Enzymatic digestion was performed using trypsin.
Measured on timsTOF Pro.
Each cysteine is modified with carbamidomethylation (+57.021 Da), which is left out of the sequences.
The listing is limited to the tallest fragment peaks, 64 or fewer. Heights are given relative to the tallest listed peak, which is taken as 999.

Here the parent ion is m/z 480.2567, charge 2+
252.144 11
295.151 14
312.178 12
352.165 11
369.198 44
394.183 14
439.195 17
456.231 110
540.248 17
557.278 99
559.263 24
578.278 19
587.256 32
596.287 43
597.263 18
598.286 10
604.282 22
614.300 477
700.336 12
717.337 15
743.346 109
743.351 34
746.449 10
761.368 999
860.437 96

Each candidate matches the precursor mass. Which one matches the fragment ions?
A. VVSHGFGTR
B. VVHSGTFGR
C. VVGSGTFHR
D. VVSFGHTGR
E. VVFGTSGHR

Option E, VVFGTSGHR. Counting the matched b and y ions gives 2 for A, 2 for B, 3 for C, 2 for D and 7 for E.

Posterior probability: 0.99
Assignments:
m/z 761.368: y7
m/z 614.300: y6
m/z 456.231: y4
m/z 557.278: y5
m/z 860.437: y8
m/z 369.198: y3
m/z 596.287: y6-H2O
m/z 743.351: y7-H2O
m/z 540.248: y5-NH3
m/z 295.151: y2-NH3
m/z 312.178: y2